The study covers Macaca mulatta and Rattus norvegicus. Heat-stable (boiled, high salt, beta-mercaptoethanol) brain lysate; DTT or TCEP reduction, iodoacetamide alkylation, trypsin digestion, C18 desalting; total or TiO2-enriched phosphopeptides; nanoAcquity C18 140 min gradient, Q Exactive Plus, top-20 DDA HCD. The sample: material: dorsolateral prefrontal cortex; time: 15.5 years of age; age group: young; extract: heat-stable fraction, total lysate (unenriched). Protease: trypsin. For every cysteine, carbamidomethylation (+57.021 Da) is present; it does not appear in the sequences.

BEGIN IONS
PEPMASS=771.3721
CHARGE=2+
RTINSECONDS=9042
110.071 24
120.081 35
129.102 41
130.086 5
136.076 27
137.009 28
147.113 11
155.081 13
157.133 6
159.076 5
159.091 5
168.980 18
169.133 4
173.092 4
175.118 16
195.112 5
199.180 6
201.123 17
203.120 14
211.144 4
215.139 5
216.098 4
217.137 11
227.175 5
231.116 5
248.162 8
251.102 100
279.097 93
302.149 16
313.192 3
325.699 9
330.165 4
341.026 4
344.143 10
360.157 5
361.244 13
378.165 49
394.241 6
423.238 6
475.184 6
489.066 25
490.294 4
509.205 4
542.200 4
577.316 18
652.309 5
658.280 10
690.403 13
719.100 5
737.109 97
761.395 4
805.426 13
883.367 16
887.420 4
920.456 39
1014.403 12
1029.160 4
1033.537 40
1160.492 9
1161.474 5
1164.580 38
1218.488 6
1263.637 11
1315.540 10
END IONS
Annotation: 147.113 [y1] | 248.162 [y2] | 361.244 [y3] | 577.316 [y5] | 690.403 [y6] | 805.426 [y7] | 920.456 [y8] | 1033.537 [y9] | 1164.580 [y10] | 1263.637 [y11] | 279.097 [b2] | 378.165 [b3] | 509.205 [b4] | 129.102 [y1-18] | 130.086 [y1-17] | 360.157 [b3-18] | 251.102 [a2] | 201.123 [IS internal] | 203.120 [VM-28 internal] | 215.139 [LT internal] | 231.116 [VM internal] | 330.165 [ISE internal] | 344.143 [IDD internal] | 475.184 [MIDD internal] | 136.076 [Y immonium]
Putative IDs:
  N(deam)YVMIDDISELTK (almost certain)
PTMs: deamidation on N1
Calculated mass: 1540.7331 Da
Precursor error: -2.2 ppm
Bond coverage: 10 of 12